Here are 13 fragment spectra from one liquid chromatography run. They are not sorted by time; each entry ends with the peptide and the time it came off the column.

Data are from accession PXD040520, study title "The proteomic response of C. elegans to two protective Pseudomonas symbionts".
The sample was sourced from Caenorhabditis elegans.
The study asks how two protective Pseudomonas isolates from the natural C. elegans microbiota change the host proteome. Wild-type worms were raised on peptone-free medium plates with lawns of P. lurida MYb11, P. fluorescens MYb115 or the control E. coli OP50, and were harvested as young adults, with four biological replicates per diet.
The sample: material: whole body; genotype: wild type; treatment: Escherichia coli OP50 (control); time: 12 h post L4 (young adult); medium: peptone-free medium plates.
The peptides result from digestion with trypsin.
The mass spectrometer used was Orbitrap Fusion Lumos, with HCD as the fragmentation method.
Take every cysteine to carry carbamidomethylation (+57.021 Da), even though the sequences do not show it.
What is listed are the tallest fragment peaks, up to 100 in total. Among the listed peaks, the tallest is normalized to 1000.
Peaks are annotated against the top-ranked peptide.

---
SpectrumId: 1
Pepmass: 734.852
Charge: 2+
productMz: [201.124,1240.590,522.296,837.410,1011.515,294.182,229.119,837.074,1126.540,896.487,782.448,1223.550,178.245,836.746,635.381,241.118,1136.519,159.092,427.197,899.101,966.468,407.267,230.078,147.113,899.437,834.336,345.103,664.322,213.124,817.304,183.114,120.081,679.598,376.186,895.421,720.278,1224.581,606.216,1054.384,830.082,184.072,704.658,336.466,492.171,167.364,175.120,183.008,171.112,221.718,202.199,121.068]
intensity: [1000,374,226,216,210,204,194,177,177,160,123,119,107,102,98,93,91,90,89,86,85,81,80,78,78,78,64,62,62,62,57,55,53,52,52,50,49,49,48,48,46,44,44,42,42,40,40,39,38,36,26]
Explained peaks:
147.113,y1
294.182,y2
407.267,y3
522.296,y4
635.381,y5
782.448,y6
896.487,y7
1011.515,y8
1126.540,y9
1240.590,y10
229.119,b2
834.336,b7
1223.550,y10-NH3
817.304,b7-NH3
201.124,a2
230.078,int ND
345.103,int NDD
376.186,int FLD
492.171,int DDNF
120.081,imm F
Proposed peptide: DINDDNFLDIFK, 99%
Retention time: 160.4 min

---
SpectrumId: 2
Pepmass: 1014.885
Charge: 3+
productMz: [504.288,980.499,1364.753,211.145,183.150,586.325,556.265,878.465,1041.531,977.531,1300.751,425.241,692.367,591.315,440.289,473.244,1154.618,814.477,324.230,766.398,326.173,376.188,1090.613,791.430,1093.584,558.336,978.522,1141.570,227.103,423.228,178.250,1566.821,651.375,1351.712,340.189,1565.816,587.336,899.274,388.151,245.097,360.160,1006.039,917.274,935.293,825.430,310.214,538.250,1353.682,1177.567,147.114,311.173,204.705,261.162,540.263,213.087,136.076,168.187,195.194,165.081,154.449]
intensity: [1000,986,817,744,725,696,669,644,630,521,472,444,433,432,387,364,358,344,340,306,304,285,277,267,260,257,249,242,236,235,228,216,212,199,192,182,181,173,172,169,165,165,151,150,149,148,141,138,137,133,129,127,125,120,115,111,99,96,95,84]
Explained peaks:
147.114,y1
504.288,y4
591.315,y5
692.367,y6
791.430,y7
878.465,y8
1041.531,y9
1154.618,y10
1364.753,y12
261.162,b2
376.188,b3
473.244,b4
586.325,b5
1141.570,b10
1351.712,b12
1565.816,b14
440.289,y4-CH4SO
977.531,y9-CH4SO
1090.613,y10-CH4SO
1300.751,y12-CH4SO
310.214,int PLV
324.230,int LPI
326.173,int DPI
340.189,int IPE
423.228,int DPIP
425.241,int DPLV
556.265,int PEITD
651.375,int PIPEIT
136.076,imm Y
1566.821,b14+i
Proposed peptide: LFDPIPEITDPLVDLPILYSVTSPM[Oxidation]IK, 99%
Retention time: 171.4 min

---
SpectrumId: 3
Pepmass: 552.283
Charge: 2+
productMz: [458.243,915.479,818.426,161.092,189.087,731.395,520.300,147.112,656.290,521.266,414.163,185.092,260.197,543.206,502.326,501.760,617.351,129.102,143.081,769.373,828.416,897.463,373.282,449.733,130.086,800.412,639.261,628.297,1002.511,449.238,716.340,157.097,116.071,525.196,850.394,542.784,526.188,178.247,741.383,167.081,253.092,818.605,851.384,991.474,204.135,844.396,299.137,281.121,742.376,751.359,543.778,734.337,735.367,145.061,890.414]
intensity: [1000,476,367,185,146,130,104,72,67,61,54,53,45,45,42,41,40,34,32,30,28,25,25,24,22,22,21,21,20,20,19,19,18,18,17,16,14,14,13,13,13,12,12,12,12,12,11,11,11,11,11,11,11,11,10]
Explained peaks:
147.112,y1
260.197,y2
373.282,y3
502.326,y4
617.351,y5
731.395,y6
818.426,y7
915.479,y8
458.243,y8^2
1002.511,y9
501.760,y9^2
189.087,b2
129.102,y1-H2O
130.086,y1-NH3
800.412,y7-H2O
897.463,y8-H2O
449.238,y8-H2O^2
449.733,y8-NH3^2
161.092,a2
157.097,int SP-CO
167.081,int SP-H2O
185.092,int SP
299.137,int PSN
414.163,int PSND
543.206,int PSNDE
656.290,int PSNDEL
Proposed peptide: TSPSNDELLK, 99%
Retention time: 47.3 min

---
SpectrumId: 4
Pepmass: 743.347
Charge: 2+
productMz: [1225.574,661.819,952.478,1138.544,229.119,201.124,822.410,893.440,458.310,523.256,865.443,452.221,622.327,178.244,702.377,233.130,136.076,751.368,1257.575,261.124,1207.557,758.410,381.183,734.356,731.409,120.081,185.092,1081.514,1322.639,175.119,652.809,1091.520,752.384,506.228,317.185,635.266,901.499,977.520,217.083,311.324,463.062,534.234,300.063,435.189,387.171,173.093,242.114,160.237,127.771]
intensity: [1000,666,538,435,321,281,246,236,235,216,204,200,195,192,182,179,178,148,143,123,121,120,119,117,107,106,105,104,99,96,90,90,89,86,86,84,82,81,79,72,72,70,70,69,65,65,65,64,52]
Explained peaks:
175.119,y1
458.310,y4
702.377,y6
865.443,y7
952.478,y8
1081.514,y9
1138.544,y10
1225.574,y11
1322.639,y12
661.819,y12^2
261.124,b2
1207.557,y11-H2O
652.809,y12-H2O^2
387.171,b4-H2O
233.130,a2
185.092,int PS
201.124,int DL-CO
217.083,int ES
229.119,int DL
242.114,int PSG
136.076,imm Y
Proposed peptide: YPSGESYEDLVAR, 99%
Retention time: 93.6 min

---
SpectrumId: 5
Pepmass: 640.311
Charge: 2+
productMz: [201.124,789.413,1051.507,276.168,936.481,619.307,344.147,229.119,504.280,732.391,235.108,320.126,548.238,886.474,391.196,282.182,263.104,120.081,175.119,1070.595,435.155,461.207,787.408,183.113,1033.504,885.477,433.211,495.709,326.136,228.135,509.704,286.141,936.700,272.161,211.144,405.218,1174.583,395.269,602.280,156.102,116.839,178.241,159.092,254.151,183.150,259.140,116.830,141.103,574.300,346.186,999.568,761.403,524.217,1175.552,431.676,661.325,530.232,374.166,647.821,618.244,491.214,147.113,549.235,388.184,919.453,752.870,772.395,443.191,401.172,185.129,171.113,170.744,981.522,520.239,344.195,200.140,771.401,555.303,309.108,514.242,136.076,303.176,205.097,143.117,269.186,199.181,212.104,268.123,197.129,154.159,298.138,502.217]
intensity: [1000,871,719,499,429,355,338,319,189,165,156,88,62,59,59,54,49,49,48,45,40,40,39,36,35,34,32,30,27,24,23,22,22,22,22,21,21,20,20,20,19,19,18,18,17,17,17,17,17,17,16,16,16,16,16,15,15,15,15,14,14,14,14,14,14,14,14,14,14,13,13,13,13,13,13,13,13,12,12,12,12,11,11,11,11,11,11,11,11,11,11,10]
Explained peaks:
175.119,y1
276.168,y2
391.196,y3
504.280,y4
619.307,y5
732.391,y6
789.413,y7
936.481,y8
1051.507,y9
229.119,b2
344.147,b3
491.214,b4
548.238,b5
661.325,b6
259.140,y2-NH3
374.166,y3-NH3
602.280,y5-NH3
771.401,y7-H2O
919.453,y8-NH3
1033.504,y9-H2O
326.136,b3-H2O
201.124,a2
520.239,a5
143.117,int GI-CO
171.113,int GI
205.097,int FG
235.108,int DF-CO
263.104,int DF
286.141,int GID
320.126,int DFG
433.211,int IDFG
120.081,imm F
Proposed peptide: DIDFGIDLDTR, 99%
Retention time: 136.2 min

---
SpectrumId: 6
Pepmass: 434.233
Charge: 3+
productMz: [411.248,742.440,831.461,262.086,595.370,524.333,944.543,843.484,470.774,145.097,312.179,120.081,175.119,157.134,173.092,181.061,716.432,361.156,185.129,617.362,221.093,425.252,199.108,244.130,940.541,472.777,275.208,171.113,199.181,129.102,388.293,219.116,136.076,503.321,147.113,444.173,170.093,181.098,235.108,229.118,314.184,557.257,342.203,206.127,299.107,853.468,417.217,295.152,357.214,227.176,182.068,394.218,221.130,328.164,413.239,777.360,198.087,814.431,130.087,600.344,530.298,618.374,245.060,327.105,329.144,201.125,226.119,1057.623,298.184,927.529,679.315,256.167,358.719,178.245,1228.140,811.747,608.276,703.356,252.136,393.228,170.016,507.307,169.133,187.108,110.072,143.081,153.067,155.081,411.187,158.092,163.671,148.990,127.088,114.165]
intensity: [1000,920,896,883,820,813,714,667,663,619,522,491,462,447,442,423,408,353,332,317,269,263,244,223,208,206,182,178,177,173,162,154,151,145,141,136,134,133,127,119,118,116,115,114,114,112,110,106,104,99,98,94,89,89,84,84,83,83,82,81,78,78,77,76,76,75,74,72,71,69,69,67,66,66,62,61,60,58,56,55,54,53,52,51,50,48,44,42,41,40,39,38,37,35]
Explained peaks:
175.119,y1
312.179,y2
411.248,y3
206.127,y3^2
524.333,y4
595.370,y5
742.440,y6
843.484,y7
940.541,y8
470.774,y8^2
314.184,y8^3
262.086,b2
361.156,b3
777.360,b7
158.092,y1-NH3
295.152,y2-NH3
394.218,y3-NH3
507.307,y4-NH3
413.239,y7-H2O^2
198.087,b2-CH4SO
245.060,b2-NH3
157.134,int AL-CO
171.113,int PT-CO
181.098,int PT-H2O
185.129,int AL
199.108,int PT
219.116,int FA
417.217,int PTFA
530.298,int PTFAL
110.072,imm H
120.081,imm F
Proposed peptide: NM[Oxidation]VPTFALVHR, 99%
Likely co-fragmented peptide: TAALLDVNDLKK (3+), giving y1 147.113, b2 173.092, b3 244.130, y2 275.208, b4 357.214, y3 388.293, y4 503.321, y5 617.362, y6 716.432, y7 831.461, y8 944.543, y9 1057.623
Retention time: 81.4 min

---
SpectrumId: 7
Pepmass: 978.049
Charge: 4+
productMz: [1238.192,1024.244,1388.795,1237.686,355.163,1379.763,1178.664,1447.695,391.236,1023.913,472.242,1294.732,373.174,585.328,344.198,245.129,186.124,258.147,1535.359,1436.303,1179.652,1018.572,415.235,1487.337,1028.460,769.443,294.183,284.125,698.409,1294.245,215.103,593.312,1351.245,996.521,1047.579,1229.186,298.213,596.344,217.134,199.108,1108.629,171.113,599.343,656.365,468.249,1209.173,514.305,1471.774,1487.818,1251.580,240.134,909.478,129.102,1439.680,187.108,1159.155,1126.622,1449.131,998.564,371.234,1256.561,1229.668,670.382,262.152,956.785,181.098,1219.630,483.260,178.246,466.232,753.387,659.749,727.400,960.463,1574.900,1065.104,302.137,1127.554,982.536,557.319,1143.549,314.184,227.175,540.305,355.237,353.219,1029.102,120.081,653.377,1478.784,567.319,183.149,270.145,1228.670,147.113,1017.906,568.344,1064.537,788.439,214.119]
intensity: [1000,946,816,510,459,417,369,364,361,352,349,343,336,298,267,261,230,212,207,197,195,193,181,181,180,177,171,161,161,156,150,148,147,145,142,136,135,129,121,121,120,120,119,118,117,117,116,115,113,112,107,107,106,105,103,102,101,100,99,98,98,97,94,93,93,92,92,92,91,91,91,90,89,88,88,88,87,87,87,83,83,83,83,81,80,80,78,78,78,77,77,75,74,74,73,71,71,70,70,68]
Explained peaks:
147.113,y1
294.183,y2
391.236,y3
982.536,y8
1178.664,y10
1388.795,y12
1029.102,y18^2
1209.173,y22^2
1237.686,y23^2
1294.245,y24^2
1351.245,y25^2
1379.763,y26^2
1436.303,y27^2
1535.359,y29^2
1023.913,y29^3
1047.579,y30^3
1179.652,y34^3
215.103,b2
302.137,b3
373.174,b4
472.242,b5
585.328,b6
698.409,b7
769.443,b8
129.102,y1-H2O
483.260,y8-NH3^2
1228.670,y23-H2O^2
1229.186,y23-NH3^2
284.125,b3-H2O
355.163,b4-H2O
567.319,b6-H2O
187.108,a2
171.113,int AV
181.098,int PT-H2O
186.124,int GK
199.108,int PT
217.134,int PF-CO
227.175,int LL
240.134,int AAP
245.129,int PF
258.147,int VSA
270.145,int APT
298.213,int LLA
314.184,int QGK
344.198,int PVF
353.219,int LAAP
596.344,int PTLGNL
120.081,imm F
1024.244,y29^3+i
1238.192,y23^2+i
Proposed peptide: DVSAVLLAAPTLGNLGTTSALLEQGKPLPVFTNTKPFK, 99%
Retention time: 156.0 min

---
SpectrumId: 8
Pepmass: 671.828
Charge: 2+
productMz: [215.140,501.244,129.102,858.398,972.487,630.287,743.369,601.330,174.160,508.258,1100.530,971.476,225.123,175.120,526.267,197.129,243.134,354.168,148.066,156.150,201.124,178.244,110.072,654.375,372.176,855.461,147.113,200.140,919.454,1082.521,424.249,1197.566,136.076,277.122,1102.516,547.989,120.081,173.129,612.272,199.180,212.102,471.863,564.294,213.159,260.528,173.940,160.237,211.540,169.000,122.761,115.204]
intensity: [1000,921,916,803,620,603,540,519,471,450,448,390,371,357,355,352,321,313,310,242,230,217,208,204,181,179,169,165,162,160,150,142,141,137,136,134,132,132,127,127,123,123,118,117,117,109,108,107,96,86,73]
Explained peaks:
175.120,y1
501.244,y4
630.287,y5
743.369,y6
858.398,y7
971.476,y8
1100.530,y9
243.134,b2
372.176,b3
612.272,y5-H2O
1082.521,y9-H2O
225.123,b2-H2O
354.168,b3-H2O
215.140,a2
212.102,int PN
Proposed peptide: EIELDIEPNDR, 99%
Retention time: 99.2 min

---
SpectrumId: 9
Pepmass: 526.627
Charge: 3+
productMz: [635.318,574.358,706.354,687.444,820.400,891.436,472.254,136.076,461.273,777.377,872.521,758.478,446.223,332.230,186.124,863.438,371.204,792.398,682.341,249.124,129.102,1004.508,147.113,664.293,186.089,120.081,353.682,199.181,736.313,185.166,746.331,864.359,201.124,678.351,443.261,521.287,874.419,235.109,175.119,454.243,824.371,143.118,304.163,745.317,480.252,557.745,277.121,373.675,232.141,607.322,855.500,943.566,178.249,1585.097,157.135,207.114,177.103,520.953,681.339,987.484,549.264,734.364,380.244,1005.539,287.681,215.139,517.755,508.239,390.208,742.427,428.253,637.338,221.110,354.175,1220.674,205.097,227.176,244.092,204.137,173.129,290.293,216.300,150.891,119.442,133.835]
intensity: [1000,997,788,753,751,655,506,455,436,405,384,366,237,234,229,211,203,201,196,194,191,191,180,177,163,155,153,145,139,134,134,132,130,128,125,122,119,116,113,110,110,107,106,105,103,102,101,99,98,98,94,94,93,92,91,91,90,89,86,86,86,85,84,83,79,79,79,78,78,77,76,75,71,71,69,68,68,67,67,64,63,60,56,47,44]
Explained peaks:
147.113,y1
332.230,y3
461.273,y4
574.358,y5
287.681,y5^2
687.444,y6
758.478,y7
872.521,y8
943.566,y9
371.204,b3
472.254,b4
635.318,b5
706.354,b6
353.682,b6^2
820.400,b7
891.436,b8
446.223,b8^2
1004.508,b9
129.102,y1-H2O
443.261,y4-H2O
855.500,y8-NH3
428.253,y8-NH3^2
120.081,b2-NH3^2
354.175,b3-NH3
177.103,b3-H2O^2
454.243,b4-H2O
874.419,b8-NH3
987.484,b9-NH3
607.322,a5
792.398,a7
863.438,a8
520.953,precursor-NH3^3
186.089,int AN
186.124,int GK
199.181,int LL-CO
207.114,int YA-CO
227.176,int LL
235.109,int YA
136.076,imm Y
521.287,precursor-NH3^3+i
Proposed peptide: RVDTYANALLEGKK, 98%
Retention time: 68.0 min

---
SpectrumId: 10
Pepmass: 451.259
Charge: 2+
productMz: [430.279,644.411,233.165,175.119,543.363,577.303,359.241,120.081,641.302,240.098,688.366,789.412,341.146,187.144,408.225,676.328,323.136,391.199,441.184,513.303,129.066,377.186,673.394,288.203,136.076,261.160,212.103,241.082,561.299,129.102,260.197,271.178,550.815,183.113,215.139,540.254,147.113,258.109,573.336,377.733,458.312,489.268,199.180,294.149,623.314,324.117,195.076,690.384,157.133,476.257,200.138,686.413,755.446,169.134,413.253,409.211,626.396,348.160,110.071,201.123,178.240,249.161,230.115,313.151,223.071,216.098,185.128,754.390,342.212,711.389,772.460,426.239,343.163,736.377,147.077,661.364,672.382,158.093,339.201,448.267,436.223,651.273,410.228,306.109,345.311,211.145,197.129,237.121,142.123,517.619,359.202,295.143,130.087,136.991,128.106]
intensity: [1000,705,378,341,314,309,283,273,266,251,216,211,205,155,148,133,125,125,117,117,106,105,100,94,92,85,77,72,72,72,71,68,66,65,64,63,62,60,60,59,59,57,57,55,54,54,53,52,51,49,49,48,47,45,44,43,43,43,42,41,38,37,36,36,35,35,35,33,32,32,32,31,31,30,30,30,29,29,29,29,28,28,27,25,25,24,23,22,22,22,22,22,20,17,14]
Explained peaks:
175.119,y1
288.203,y2
359.241,y3
430.279,y4
543.363,y5
644.411,y6
258.109,b2
158.093,y1-NH3
271.178,y2-NH3
342.212,y3-NH3
413.253,y4-NH3
626.396,y6-H2O
755.446,y7-NH3
377.733,y7-H2O^2
240.098,b2-H2O
241.082,b2-NH3
341.146,b3-H2O
230.115,a2
157.133,int IA-CO
185.128,int IA
187.144,int TI-CO
197.129,int TI-H2O
215.139,int TI
Proposed peptide: EQTIAALR, 98%
Retention time: 53.3 min

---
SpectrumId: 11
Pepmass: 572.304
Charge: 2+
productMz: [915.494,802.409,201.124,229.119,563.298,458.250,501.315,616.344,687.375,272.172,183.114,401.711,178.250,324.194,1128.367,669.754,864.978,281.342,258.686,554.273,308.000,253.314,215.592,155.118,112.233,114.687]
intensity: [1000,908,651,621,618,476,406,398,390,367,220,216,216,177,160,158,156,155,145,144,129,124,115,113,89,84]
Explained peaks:
272.172,y2
501.315,y4
616.344,y5
687.375,y6
802.409,y7
401.711,y7^2
915.494,y8
458.250,y8^2
229.119,b2
324.194,b3-H2O
201.124,a2
563.298,precursor-H2O^2
Proposed peptide: EVLDADTKPR, 99%
Retention time: 33.7 min

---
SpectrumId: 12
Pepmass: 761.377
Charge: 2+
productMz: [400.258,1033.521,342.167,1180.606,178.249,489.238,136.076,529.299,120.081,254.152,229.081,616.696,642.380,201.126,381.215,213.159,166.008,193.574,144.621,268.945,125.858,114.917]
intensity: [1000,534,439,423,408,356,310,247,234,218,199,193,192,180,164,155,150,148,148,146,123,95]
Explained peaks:
400.258,y4
529.299,y5
642.380,y6
1033.521,y9
1180.606,y10
229.081,b2
342.167,b3
489.238,b4
254.152,int PGV
120.081,imm F
Proposed peptide: [Acetyl]-ADLFDEFIEPGVK, 99%
Retention time: 170.4 min

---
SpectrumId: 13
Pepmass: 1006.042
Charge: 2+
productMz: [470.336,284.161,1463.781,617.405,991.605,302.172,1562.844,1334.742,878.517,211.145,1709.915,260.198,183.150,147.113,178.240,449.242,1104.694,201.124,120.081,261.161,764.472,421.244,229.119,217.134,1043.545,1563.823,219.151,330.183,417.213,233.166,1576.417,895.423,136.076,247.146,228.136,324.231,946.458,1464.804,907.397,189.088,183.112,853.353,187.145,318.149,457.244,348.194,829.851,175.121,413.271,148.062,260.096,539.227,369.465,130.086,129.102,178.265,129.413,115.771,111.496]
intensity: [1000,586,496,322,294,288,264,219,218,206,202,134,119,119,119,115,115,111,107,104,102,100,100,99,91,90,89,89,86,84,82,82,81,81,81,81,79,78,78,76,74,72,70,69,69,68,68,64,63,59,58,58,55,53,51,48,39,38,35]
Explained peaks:
147.113,y1
260.198,y2
470.336,y4
617.405,y5
764.472,y6
878.517,y7
991.605,y8
1104.694,y9
1334.742,y11
1463.781,y12
1562.844,y13
1709.915,y14
189.088,b2
302.172,b3
449.242,b4
907.397,b8
129.102,y1-H2O
130.086,y1-NH3
284.161,b3-H2O
421.244,a4
183.112,int SI-H2O
183.150,int PI-CO
201.124,int SI
211.145,int PI
219.151,int FV-CO
228.136,int IN
229.119,int VE
233.166,int IF-CO
247.146,int FV
261.161,int IF
324.231,int PII
330.183,int SIF-H2O
348.194,int SIF
120.081,imm F
Proposed peptide: TSIFVEDDIINFFPIIK, 99%
Retention time: 169.3 min